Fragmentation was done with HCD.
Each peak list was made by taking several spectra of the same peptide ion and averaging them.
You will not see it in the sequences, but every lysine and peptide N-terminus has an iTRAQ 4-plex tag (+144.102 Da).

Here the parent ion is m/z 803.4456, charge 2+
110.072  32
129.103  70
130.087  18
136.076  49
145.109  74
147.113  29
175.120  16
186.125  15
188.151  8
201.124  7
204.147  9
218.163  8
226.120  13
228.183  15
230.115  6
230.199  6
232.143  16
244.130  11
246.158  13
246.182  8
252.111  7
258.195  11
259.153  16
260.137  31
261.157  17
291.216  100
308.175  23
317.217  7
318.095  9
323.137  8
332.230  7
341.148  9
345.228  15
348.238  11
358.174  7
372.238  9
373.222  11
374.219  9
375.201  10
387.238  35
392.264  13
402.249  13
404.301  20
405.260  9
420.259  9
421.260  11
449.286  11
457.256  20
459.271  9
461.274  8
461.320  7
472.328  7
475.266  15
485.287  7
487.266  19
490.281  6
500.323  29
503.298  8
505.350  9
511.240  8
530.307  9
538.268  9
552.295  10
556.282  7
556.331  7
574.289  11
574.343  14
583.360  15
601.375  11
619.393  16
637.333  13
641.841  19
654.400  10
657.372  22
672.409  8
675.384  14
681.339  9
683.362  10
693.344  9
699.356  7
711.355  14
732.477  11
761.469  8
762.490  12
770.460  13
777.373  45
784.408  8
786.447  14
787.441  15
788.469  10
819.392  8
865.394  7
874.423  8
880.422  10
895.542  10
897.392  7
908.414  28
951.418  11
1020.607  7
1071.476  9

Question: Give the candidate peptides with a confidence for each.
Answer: DINSHYINTIK
Match probability: 99%

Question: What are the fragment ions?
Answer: 291.216 is y1, 404.301 is y2, 505.350 is y3, 619.393 is y4, 732.477 is y5, 895.542 is y6, 260.137 is b1, 373.222 is b2, 487.266 is b3, 711.355 is b5, 874.423 is b6, 601.375 is y4-H2O, 556.282 is b4-H2O, 693.344 is b5-H2O, 232.143 is a1, 345.228 is a2, 459.271 is a3, 683.362 is a5, 110.072 is immonium H, 136.076 is immonium Y, 145.109 is tag ion

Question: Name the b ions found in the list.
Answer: b1, b2, b3, b5 and b6.

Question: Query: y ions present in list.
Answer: y1, y2, y3, y4, y5 and y6.

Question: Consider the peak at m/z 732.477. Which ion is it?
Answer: The peak at m/z 732.477 belongs to y5, i.e. the last 5 residues (INTIK), charge 1+.